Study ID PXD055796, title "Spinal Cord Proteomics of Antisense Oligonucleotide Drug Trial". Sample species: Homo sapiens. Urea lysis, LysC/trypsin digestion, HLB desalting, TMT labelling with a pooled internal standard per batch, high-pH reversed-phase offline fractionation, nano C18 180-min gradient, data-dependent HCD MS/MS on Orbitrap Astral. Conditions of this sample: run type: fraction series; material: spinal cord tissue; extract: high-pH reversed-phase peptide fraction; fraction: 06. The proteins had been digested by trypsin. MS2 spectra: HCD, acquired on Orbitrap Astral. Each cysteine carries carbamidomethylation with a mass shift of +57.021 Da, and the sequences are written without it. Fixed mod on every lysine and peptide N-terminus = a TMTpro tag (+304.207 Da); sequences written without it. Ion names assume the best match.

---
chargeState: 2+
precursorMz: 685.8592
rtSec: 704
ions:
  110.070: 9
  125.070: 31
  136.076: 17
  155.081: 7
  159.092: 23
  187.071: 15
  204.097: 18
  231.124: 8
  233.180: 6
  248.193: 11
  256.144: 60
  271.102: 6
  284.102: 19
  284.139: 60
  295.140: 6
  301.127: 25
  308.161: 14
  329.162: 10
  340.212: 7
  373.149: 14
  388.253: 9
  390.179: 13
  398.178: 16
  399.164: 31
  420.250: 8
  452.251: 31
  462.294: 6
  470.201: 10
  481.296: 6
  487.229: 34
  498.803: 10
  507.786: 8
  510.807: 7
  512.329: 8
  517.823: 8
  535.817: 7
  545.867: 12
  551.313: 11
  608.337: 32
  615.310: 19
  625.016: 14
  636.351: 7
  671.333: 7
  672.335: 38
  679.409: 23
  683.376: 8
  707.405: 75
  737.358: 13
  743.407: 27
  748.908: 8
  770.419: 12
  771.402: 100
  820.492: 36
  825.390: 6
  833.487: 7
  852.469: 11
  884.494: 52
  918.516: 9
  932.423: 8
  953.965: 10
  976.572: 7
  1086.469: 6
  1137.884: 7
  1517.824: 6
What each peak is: imm(Y) at 136.076; imm(W) at 159.092; y2-NH3 at 187.071; y2 at 204.097; y3-NH3 at 373.149; y3 at 390.179; b1 at 452.251; y4-NH3 at 470.201; y4 at 487.229; b2-CH4SO at 551.313; b3-CH4SO at 608.337; b2 at 615.310; b3 at 672.335; b4-CH4SO at 707.405; a4 at 743.407; b4 at 771.402; b5-CH4SO at 820.492; b5 at 884.494
ID: M(ox)YGVLPWNA
Certainty: 0.99
Competing matches: none
Mass error: +1.0 ppm
Share of listed intensity explained: 49%
Protein match: Myelin proteolipid protein (PLP1, P60201)
Protein's organism: Homo sapiens
Neutral mass: 1369.704 Da
Cleavage: one end was not made by the enzyme